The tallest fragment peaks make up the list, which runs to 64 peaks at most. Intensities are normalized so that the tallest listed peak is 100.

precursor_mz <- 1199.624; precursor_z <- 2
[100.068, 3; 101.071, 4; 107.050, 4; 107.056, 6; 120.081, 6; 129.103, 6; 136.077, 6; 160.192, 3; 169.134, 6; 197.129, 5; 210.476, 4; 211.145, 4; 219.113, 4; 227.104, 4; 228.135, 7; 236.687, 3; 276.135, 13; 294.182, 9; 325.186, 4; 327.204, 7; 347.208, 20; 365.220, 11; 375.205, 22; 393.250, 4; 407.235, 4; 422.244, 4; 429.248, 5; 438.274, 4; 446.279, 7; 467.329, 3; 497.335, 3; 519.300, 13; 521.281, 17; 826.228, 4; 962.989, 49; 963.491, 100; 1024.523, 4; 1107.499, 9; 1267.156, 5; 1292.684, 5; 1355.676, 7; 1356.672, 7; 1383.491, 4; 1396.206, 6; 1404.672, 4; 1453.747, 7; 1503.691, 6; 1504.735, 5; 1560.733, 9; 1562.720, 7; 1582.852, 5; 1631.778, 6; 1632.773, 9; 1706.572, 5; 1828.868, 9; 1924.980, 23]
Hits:
- FAGVVPPVAGPWLGVEWDNPER[Label:13C(6)] (fairly high, 90%)
Molecular formula: C107[13C]6H162N28O30; Share of listed intensity explained: 65%; Backbone bonds with an ion: 9 of 21; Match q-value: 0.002; Protein: Tubulin-specific chaperone E (TBCE, Q15813); Position in protein: 25-46; Organism: Homo sapiens; Stretches of unproven order: F1-A2, P6-V8, G10-L13, G14-D18, P20-R22
Assignments: 120.081: immonium F, 219.113: b2, 228.135: int. AGV, 276.135: b3, 294.182: int. VPP, 325.186: int. PVAG, 327.204: int. AGVV, 347.208: a4, 365.220: int. PPVA, 375.205: b4, 393.250: int. VVPP, 407.235: y3, 422.244: int. PPVAG, 521.281: y4, 962.989: y17++, 963.491: y17++ isotope, 1107.499: y9, 1560.733: y13, 1631.778: y14, 1632.773: y14 isotope, 1924.980: y17

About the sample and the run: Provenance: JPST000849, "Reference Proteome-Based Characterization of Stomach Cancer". The specimen is from Homo sapiens. Sample conditions: strain: SNU-16; material: cells; health: stomach cancer; fraction: fraction 6. Proteins were proteolysed with trypsin. Fragment spectra were generated by HCD and measured on Q Exactive.